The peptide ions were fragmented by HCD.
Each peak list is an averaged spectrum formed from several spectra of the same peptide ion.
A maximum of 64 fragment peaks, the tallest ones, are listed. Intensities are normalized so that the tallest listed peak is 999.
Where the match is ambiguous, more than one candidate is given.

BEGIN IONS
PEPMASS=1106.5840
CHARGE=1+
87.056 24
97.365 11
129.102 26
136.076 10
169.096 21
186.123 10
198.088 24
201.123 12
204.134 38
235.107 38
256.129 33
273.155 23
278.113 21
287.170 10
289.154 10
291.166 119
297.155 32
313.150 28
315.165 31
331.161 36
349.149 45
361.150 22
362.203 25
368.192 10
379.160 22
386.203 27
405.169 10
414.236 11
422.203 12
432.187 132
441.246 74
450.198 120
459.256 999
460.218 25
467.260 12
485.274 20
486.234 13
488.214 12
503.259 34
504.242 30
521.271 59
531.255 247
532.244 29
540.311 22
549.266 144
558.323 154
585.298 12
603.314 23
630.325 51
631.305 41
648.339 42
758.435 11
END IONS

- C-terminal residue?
  Residue: lysine (K).

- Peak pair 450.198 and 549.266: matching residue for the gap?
  With a residue mass of 99.068, valine (V) matches the gap of 99.068.

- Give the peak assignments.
  imm(N) at 87.06, y1-H2O at 129.10, imm(Y) at 136.08, PA internal at 169.10, y2-H2O at 186.12, TV internal at 201.12, y2 at 204.13, b2 at 235.11, PAS internal at 256.13, y3-H2O at 273.16, YN internal at 278.11, y3 at 291.17, NTV-H2O internal at 297.16, PASG internal at 313.15, NTV internal at 315.17, b3 at 349.15, YNT-H2O internal at 361.15, y4 at 362.20, YNT internal at 379.16, NTVV internal at 414.24, a4 at 422.20, y5-H2O at 441.25, b4 at 450.20, y5 at 459.26, a5 at 521.27, b5-H2O at 531.26, b5-NH3 at 532.24, y6-H2O at 540.31, b5 at 549.27, y6 at 558.32, b6-H2O at 630.33, b6-NH3 at 631.31, b6 at 648.34, y8 at 758.44

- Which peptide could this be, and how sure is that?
  AYNTVVPASGK (confidence 99%)